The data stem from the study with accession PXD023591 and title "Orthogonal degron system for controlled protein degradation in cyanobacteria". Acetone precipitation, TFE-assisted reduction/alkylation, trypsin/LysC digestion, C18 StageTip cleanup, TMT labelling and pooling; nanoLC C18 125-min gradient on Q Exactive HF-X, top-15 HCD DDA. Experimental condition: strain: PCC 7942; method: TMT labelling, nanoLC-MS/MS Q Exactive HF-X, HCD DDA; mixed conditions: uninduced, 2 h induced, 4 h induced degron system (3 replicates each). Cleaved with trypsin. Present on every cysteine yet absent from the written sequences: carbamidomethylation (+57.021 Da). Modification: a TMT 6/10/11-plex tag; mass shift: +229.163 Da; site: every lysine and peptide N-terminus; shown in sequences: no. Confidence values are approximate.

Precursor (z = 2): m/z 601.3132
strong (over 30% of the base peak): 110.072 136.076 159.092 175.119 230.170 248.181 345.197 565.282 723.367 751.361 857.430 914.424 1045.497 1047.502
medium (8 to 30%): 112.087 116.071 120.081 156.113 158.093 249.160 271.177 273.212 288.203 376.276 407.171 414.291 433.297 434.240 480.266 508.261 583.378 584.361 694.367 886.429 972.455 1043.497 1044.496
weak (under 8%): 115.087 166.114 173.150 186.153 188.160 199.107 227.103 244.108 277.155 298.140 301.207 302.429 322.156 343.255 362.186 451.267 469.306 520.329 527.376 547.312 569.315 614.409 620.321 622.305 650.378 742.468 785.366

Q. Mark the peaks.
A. y1 175.119, y2 288.203, y3 451.267, y5 694.367, y6 857.430, b1 345.197, b2 508.261, b3 565.282, b4 751.361, b5 914.424, y1-NH3 158.093, y2-NH3 271.177, y3-NH3 434.240, y4-NH3 620.321, a2 480.266, a4 723.367, a5 886.429, internal-GW 244.108, internal-YL-CO 249.160, internal-YL 277.155, internal-YGW 407.171, imm R-NH3 112.087, imm Y 136.076, imm W 159.092, intact tag 230.170

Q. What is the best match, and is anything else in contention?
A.
  DYGWYLR (0.99)

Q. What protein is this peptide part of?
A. Allophycocyanin alpha-B chain (syc1273_d, P11390, Synechococcus sp.), residues 84 to 90.

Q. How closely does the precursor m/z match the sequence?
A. Error in ppm: -1.0 (calculated m/z 601.3138).

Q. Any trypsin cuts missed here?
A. The peptide contains none.

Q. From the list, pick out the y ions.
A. y1, y2, y3, y5 and y6.